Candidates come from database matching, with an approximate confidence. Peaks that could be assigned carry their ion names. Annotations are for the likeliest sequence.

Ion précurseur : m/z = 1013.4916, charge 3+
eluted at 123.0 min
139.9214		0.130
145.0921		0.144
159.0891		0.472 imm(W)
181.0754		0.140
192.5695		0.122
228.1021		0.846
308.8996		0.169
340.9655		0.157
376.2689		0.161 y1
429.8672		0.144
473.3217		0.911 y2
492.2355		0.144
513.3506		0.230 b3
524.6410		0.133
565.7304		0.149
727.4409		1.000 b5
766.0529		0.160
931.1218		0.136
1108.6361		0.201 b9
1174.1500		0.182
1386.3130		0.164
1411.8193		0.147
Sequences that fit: {"[+229.1629]-AIVVDPLNGWM[+15.9949]YWTDWEEDPK[+229.1629]": "good"}
Mods: a TMT 6/10/11-plex tag on the N-terminus, oxidation on M11 and a TMT 6/10/11-plex tag on K21
Calculated mass: 3037.4937 Da
Mass error: -13.4 ppm
Matched intensity: 49%
Bonds covered: 5 of 20
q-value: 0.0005
Source protein: Prolow-density lipoprotein receptor-related protein 1 (Lrp1, Q91ZX7)
Protein positions: 653-673
Measured neutral mass: 3037.453 Da
Stretches of unproven order: A1-V3, V4-D5, P6-G9, W10-D19

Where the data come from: The origin of the sample is Mus musculus. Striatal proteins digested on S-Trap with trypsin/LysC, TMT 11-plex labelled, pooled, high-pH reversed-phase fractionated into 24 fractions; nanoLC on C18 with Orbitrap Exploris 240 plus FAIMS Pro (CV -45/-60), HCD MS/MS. The sample: run type: fraction series; material: striatum; mixed conditions: vehicle + L-dopa and sitagliptin + L-dopa; fraction: fraction 07. Protease: trypsin. MS2 spectra: HCD, acquired on Orbitrap Exploris 240.